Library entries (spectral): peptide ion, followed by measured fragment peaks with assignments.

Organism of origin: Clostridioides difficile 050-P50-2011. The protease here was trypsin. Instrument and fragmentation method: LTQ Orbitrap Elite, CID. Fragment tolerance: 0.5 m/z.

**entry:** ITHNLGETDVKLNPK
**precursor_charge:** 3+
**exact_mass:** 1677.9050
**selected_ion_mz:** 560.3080
#	mz	Rel. Int.	Ion
1	215.07	2	b2+
2	244.13	5	y2+
3	276.12	4
4	327.22	2
5	345.33	3
6	349.90	21	y6++
7	414.39	2
8	422.50	2
9	423.44	2
10	424.29	2
11	432.30	7
12	442.33	3
13	448.48	2
14	452.56	2
15	457.99	12	y8++
16	459.12	2
17	466.46	3
18	468.83	3
19	471.28	6	y4+
20	478.10	4
21	481.88	2
22	483.14	4
23	483.86	2
24	487.10	4
25	489.17	100	y13+++
26	491.44	3
27	494.14	2
28	498.41	3
29	502.51	2
30	503.29	2
31	504.36	3
32	511.36	4
33	513.55	3
34	515.80	2
35	516.73	5
36	519.59	3
37	520.64	4
38	521.60	2
39	522.87	40
40	524.09	5
41	524.79	2
42	525.97	7
43	528.56	4
44	529.49	2
45	530.53	3
46	532.37	2
47	533.91	13
48	534.80	4
49	538.12	4
50	539.00	4
51	539.91	3
52	541.11	3
53	542.33	29
54	543.26	16
55	545.65	3
56	547.60	6
57	548.85	15
58	550.98	31	y10++
59	551.87	10
60	579.46	3	b5+
61	584.40	2
62	599.49	4	y5+
63	600.52	2
64	607.67	7
65	634.39	9
66	655.96	3
67	659.38	8
68	660.40	3
69	664.56	20	y12++
70	665.48	4
71	689.29	3
72	698.59	4	y6+
73	705.39	2
74	718.61	4
75	723.85	2
76	724.72	4
77	733.17	34	y13++
78	733.98	6
79	746.52	9
80	747.50	4
81	753.79	2
82	758.17	4
83	762.41	3
84	765.39	5	b7+
85	767.32	5
86	776.15	3
87	780.53	2
88	781.61	2
89	783.53	8
90	784.40	2
91	826.38	3
92	830.46	2
93	841.39	2
94	844.49	13
95	845.50	6
96	857.41	2
97	877.43	20
98	889.47	2
99	981.54	6	b9+
100	982.55	3	b9+ 13C
Match confidence: confident

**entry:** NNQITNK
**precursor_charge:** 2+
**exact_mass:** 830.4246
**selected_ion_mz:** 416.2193
#	mz	Rel. Int.	Ion
1	129.14	2	y1-H2O+
2	130.11	1
3	147.05	2
4	184.11	2
5	194.96	2
6	201.13	1
7	204.19	4
8	212.11	6	b2-NH3+
9	229.05	10	b2+
10	243.23	1
11	244.17	1
12	261.17	9	y2+
13	262.15	1
14	317.25	2
15	323.13	1
16	327.15	2
17	340.15	3	b3-NH3+
18	341.37	1
19	344.38	2
20	345.22	2	y3-NH3+
21	357.10	12	b3+
22	358.27	2	b3+ 13C
23	359.31	9	y6++
24	362.20	23	y3+
25	363.19	3	y3+ 13C
26	364.21	2
27	368.99	1
28	369.99	2
29	376.47	1
30	377.24	1
31	378.12	2
32	378.90	2
33	380.32	1
34	381.47	4
35	382.38	2
36	390.38	18
37	391.22	5
38	392.64	1
39	394.52	2
40	397.40	3
41	399.04	68
42	399.73	22
43	402.79	1
44	404.23	2
45	405.22	1
46	406.46	5
47	407.72	100
48	408.68	1
49	425.24	1
50	436.22	1
51	442.23	1
52	453.30	4	b4-NH3+
53	470.24	13	b4+
54	471.27	3	b4+ 13C
55	475.28	21	y4+
56	476.31	3	y4+ 13C
57	537.38	2
58	553.34	3	b5-H2O+
59	554.25	4	b5-NH3+
60	571.28	5	b5+
61	585.48	1
62	586.42	1
63	603.34	27	y5+
64	604.37	8	y5+ 13C
65	667.27	1
66	668.34	1
67	669.37	1
68	685.57	2
69	686.43	3
70	710.39	1
71	717.42	2	y6+
72	727.39	9
73	728.47	5
Match confidence: confident

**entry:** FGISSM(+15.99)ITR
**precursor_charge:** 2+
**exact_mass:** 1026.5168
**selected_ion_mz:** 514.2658
#	mz	Rel. Int.	Ion
1	175.15	4	y1+
2	205.09	8	b2+
3	227.20	3
4	273.12	4
5	276.10	7	y2+
6	301.12	3
7	318.17	10	b3+
8	319.15	3
9	368.17	3
10	377.14	3
11	385.18	4
12	387.24	7	b4-H2O+
13	388.33	3	b4-H2O+ 13C
14	389.37	4
15	400.12	3
16	403.45	4
17	404.70	6
18	405.34	5
19	406.28	3
20	412.25	39	y7++
21	414.29	8
22	419.06	4
23	429.26	3
24	431.62	4
25	437.25	3
26	440.54	4
27	442.29	5
28	443.64	5
29	450.49	3
30	453.36	3
31	455.58	3
32	456.44	3
33	457.38	4
34	458.26	3
35	463.02	3
36	467.31	3
37	468.52	9
38	469.32	6
39	473.05	3
40	474.06	3
41	475.09	5
42	475.71	3
43	476.84	3
44	478.22	4
45	479.17	4
46	481.94	11
47	482.96	7
48	483.96	5
49	485.09	3
50	486.29	4
51	487.44	5
52	491.59	3
53	492.64	10
54	493.86	4
55	496.20	45
56	497.25	12
57	498.69	6
58	500.49	3
59	502.35	14
60	503.08	5
61	505.32	95	parent-H2O++
62	506.33	4
63	508.00	6
64	536.43	9	y4+
65	537.34	3	y4+ 13C
66	584.15	4
67	586.40	5
68	604.14	4
69	619.93	3
70	622.37	5
71	623.33	39	y5+
72	624.30	8	y5+ 13C
73	630.69	4
74	639.42	4
75	641.55	4
76	643.44	11
77	646.42	4
78	649.28	6
79	655.29	3
80	657.69	20
81	658.32	14
82	676.77	3
83	685.12	3
84	691.68	4
85	692.39	11	y6-H2O+
86	695.78	3
87	696.57	7
88	701.65	9
89	702.40	6
90	704.06	3
91	705.18	9
92	710.30	100	y6+
93	711.32	31	y6+ 13C
94	752.34	8	b7+
95	756.49	3
96	823.47	13	y7+
97	824.42	5	y7+ 13C
98	853.42	6	b8+
99	880.50	9	y8+
100	881.51	4	y8+ 13C
Match confidence: confident

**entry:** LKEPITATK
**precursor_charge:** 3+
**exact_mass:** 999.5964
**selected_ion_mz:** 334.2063
#	mz	Rel. Int.	Ion
1	129.18	3	y1-H2O+
2	147.13	1
3	194.73	2
4	201.71	2
5	210.65	15	y4++
6	214.15	8	a2+
7	215.15	6
8	220.85	1
9	242.20	3	b2+
10	248.18	2	y2+
11	250.39	2
12	267.26	1
13	268.33	3
14	273.22	4
15	275.29	1
16	276.42	1
17	277.30	100
18	278.23	2
19	291.26	27	b5++
20	305.96	1
21	306.87	4
22	310.40	2
23	315.42	1
24	316.30	6
25	317.21	2
26	319.11	16	y3+
27	319.94	2
28	322.42	6
29	324.06	1
30	324.94	11
31	325.92	1
32	328.13	27	parent-H2O+++
33	341.96	1
34	353.23	1
35	362.37	9
36	368.35	1
37	371.30	4
38	377.30	1
39	383.17	1
40	402.26	2
41	420.26	58	y4+
42	421.24	9	y4+ 13C
43	428.01	1
44	435.44	5
45	436.67	1
46	444.41	11	y8++
47	465.30	3
48	468.32	4	b4+
49	469.38	1	b4+ 13C
50	482.35	2
51	496.40	1
52	536.31	1
53	561.31	1
54	562.42	1
55	581.39	6	b5+
56	582.40	1	b5+ 13C
57	611.30	2
Match confidence: confident

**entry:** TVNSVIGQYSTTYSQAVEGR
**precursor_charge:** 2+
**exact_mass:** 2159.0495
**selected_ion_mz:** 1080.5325
#	mz	Rel. Int.	Ion
1	348.14	13
2	466.48	11
3	482.42	11
4	483.31	21	b5-H2O+
5	531.35	10	y5+
6	550.34	10
7	596.52	18	b6-H2O+
8	636.43	14
9	653.53	11	b7-H2O+
10	746.55	46	y7+
11	747.45	19	y7+ 13C
12	748.67	27
13	765.34	15
14	772.51	15
15	821.39	10
16	886.60	10
17	909.52	41	y8+
18	910.52	39
19	911.44	14
20	927.36	17
21	928.65	11
22	934.65	15	a9+
23	946.43	18
24	962.77	21
25	972.34	30
26	981.64	11
27	999.10	20
28	1003.67	12
29	1010.44	16	y9+
30	1011.66	27
31	1012.56	19
32	1021.64	22
33	1026.96	15
34	1031.60	14	b10-H2O+
35	1033.71	14
36	1049.82	18
37	1050.90	45
38	1053.75	18
39	1055.08	36
40	1059.70	12
41	1062.71	14
42	1063.76	100
43	1090.30	11
44	1094.21	15
45	1111.62	31	y10+
46	1112.63	34
47	1134.54	13
48	1160.57	12
49	1163.70	10
50	1180.78	20
51	1197.72	10
52	1198.91	51
53	1199.71	79
54	1200.81	25
55	1214.74	17
56	1216.68	13
57	1235.87	23
58	1249.58	14
59	1261.46	12
60	1361.67	67	y12+
61	1362.81	60	y12+ 13C
62	1363.76	40
63	1378.99	10
64	1380.85	22
65	1396.86	14	b13-H2O+
66	1397.99	13	b13-H2O+ 13C
67	1405.69	21
68	1415.78	18
69	1432.81	15
70	1489.83	18	y13+
71	1491.79	34
72	1511.84	11
73	1520.98	16
74	1529.68	16
75	1530.84	14
76	1546.79	16	y14+
77	1547.83	81
78	1548.84	55
79	1558.05	11
80	1619.84	13
81	1631.74	22
82	1643.27	36
83	1655.41	12
84	1659.93	38	y15+
85	1660.99	57
86	1661.94	84
87	1664.84	11
88	1671.77	11
89	1684.99	10
90	1699.72	15
91	1712.17	10
92	1766.99	13
93	1783.89	34
94	1800.90	37
95	1802.10	60
96	1802.82	16
97	1840.93	10
98	1847.97	14
99	1970.88	12
100	1987.05	28
Match confidence: confident